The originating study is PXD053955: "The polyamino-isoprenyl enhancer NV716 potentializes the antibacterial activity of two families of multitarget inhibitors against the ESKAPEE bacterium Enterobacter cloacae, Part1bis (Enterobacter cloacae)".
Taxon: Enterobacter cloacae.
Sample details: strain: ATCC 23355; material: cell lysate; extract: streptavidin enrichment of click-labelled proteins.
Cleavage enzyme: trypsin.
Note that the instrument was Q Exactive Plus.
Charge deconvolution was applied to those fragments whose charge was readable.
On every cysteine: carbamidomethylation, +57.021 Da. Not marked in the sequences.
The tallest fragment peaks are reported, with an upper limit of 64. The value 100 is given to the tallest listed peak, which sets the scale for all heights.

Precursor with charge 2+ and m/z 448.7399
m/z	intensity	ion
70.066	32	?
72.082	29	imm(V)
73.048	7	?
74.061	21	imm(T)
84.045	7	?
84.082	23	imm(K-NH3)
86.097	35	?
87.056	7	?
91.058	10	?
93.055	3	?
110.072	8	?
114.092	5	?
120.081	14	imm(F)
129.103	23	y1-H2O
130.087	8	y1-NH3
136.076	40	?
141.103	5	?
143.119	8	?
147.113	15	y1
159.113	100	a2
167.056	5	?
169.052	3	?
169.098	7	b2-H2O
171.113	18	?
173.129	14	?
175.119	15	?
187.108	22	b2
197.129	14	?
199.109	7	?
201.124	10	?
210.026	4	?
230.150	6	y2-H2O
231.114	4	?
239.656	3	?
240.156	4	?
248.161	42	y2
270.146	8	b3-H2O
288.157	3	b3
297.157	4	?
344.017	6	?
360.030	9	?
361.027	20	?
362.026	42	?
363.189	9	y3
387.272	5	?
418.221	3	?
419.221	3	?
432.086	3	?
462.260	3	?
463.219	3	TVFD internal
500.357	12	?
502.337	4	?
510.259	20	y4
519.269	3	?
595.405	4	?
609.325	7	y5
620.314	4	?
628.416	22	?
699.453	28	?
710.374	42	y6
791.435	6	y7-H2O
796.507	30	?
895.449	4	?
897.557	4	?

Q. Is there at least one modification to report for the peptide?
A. No, nothing to report.

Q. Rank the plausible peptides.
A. SVTVFDTK (confidence 0.99)

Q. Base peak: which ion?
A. The m/z 159.113 peak is a2, meaning the first 2 residues (SV), charge 1+, minus CO.

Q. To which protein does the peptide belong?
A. Glutamine--fructose-6-phosphate aminotransferase [isomerizing] (glmS, A0A330GIN1), residues 219 to 226; it is shared, with other genes numbering 2.

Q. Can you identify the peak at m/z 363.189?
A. That peak, m/z 363.189, is y3: the last 3 residues (DTK), charge 1+.